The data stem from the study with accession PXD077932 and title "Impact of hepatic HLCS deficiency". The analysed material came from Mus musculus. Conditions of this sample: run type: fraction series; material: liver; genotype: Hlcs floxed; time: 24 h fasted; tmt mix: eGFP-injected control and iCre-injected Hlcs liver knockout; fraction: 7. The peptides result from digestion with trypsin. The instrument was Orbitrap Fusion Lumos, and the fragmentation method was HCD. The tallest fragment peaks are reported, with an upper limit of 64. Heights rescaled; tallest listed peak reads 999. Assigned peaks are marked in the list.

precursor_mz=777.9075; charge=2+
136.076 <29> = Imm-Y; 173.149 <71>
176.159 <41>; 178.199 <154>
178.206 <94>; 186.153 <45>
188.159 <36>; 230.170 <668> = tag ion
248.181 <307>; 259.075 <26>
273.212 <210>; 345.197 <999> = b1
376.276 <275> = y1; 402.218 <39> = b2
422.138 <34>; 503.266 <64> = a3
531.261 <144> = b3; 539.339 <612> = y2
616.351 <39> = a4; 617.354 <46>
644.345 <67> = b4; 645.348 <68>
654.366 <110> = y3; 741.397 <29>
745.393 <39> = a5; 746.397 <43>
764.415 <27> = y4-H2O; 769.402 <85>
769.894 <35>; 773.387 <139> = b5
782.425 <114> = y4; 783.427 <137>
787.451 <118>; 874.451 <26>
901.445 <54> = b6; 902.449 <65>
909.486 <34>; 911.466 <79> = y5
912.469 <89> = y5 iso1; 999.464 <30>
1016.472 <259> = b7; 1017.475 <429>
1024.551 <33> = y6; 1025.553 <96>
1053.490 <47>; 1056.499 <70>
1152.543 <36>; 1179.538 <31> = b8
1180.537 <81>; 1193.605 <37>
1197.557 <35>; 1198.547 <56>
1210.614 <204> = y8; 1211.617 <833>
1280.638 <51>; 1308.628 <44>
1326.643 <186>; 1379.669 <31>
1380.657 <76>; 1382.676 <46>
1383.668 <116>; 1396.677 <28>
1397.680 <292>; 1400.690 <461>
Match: [TMT6plex]-N[Deamidated]GELEQDYK[TMT6plex] (very strong)
Modifications: a TMT 6/10/11-plex tag on the N-terminus, deamidation on N1 and a TMT 6/10/11-plex tag on K9; Precursor error: +1.6 ppm; Share of listed intensity explained: 46%; Cleavages seen: 8 of 8; Precursor neutral mass: 1553.800 Da